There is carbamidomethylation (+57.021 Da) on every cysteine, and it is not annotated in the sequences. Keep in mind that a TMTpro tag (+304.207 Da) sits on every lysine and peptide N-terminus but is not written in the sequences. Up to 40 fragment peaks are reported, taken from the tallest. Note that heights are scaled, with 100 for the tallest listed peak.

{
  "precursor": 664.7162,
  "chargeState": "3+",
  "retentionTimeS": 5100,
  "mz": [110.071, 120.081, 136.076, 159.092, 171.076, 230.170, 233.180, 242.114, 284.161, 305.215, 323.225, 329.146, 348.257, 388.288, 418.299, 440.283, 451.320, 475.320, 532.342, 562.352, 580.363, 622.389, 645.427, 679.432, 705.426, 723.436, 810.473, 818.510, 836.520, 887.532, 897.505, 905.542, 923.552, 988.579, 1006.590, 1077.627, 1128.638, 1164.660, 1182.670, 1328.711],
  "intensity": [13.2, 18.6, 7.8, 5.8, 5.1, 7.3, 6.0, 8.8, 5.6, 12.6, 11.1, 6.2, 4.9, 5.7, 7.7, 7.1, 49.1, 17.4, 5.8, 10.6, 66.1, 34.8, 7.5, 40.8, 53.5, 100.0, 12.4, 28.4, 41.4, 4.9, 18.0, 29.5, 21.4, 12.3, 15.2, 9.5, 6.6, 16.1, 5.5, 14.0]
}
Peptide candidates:
1. GIFTISTASMVEK [99%]
Calculated mass: 1991.1258 Da
Precursor error: +0.5 ppm
Bonds covered: 10 of 12
Source protein: Heat shock protein 105 kDa (Hsph1, Q66HA8)
Position in protein: 488-500
Precursor neutral mass: 1991.127 Da
Specificity: one end was not made by the enzyme
Order not shown by the fragments: G1-I2, T7-A8
Explained peaks: 723.436 = b4, 580.363 = y2, 705.426 = b4-H2O, 451.320 = y1, 836.520 = b5, 679.432 = y3, 622.389 = b3, 905.542 = b6-H2O, 818.510 = b5-H2O, 923.552 = b6, 120.081 = imm. F, 897.505 = y5, 475.320 = b2, 1164.660 = b9-H2O, 1006.590 = b7-H2O, 305.215 = intact tag, 810.473 = y4, 562.352 = y2-H2O, 1077.627 = b8-H2O, 1182.670 = b9

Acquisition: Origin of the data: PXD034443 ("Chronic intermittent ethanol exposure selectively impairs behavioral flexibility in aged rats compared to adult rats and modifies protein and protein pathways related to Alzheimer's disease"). Sample source (organism): Rattus norvegicus. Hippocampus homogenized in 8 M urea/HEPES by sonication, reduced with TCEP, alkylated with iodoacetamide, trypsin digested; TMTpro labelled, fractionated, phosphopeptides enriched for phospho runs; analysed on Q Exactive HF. Recorded for this sample: material: hippocampus; time: aged (70 weeks old at start); tmt mix: ethanol gavage and water gavage rats; fraction: 5. Protease used: trypsin. MS used: Q Exactive HF.